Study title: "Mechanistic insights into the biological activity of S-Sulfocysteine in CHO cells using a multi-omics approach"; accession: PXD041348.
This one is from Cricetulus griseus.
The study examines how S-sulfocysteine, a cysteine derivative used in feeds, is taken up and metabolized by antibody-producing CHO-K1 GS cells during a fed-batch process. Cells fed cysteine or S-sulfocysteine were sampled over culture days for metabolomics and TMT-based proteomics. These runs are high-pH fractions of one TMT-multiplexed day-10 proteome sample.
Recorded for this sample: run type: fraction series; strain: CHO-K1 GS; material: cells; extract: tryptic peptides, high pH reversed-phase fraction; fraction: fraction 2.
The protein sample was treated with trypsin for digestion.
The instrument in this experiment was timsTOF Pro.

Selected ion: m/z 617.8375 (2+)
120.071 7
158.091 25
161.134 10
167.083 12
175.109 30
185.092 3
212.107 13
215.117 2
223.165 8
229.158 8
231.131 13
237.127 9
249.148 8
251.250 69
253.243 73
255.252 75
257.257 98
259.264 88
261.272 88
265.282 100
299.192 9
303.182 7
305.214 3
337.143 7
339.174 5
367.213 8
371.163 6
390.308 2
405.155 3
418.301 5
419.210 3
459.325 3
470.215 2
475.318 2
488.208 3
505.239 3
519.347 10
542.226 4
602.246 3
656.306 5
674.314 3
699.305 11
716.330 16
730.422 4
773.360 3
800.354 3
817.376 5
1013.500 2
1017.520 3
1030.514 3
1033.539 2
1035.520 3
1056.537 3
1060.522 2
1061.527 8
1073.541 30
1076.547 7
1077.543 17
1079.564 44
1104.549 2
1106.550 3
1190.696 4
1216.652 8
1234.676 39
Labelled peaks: 505.239 [y5] | 716.330 [y7 +PN] | 817.376 [y8 +T] | 418.301 [b1 +[+304.2071]-L] | 519.347 [b2 +T] | 158.091 [y1-NH3] | 488.208 [y5-NH3] | 602.246 [y6-NH3] | 699.305 [y7-NH3] | 800.354 [y8-NH3] | 390.308 [a1] | 1234.676 [parent] | 305.214 [tag ion]
Potential peptides: {"[+304.2071]-LTPNAGSDR": 0.90}
Modified residues: a TMTpro tag on the N-terminus | Formula: C45[13C]7H88N14[15N]2O18 | Bonds covered: 3 of 8 | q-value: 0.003 | Measured neutral mass: 1233.660 Da | Residues whose order the peaks leave open: P3-N4, A5-R9